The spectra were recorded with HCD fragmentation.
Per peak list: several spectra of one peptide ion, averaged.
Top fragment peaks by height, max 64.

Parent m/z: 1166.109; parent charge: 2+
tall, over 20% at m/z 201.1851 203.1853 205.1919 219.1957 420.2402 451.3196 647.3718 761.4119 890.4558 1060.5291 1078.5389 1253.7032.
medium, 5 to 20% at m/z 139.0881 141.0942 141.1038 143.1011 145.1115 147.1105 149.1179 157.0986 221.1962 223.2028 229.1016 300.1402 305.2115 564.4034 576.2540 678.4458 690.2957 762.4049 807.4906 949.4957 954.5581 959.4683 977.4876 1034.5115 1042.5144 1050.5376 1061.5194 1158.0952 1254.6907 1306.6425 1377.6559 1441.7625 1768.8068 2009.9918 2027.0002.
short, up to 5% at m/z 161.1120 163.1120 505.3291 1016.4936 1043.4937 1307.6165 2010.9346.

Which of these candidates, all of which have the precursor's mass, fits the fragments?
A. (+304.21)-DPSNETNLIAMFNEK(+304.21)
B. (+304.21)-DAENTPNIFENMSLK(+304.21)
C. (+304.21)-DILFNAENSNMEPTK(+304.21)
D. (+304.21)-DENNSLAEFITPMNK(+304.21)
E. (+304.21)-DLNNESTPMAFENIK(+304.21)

(E)

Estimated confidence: 0.99
Labelled peaks:
420.2402: b1
451.3196: y1
1078.5389: b7
890.4558: b5
1253.7032: y8
647.3718: b3
1060.5291: b7-H2O
761.4119: b4
977.4876: b6
678.4458: y3
305.2115: cleaved tag
564.4034: y2
1254.6907: y8 13C
1061.5194: b7-NH3
1377.6559: b10
949.4957: a6
300.1402: internal PMA
690.2957: internal PMAFEN
1306.6425: b9
1050.5376: a7
959.4683: b6-H2O
1441.7625: y10
954.5581: y5
807.4906: y4
229.1016: internal PM
576.2540: internal PMAFE
762.4049: b4 13C
505.3291: a2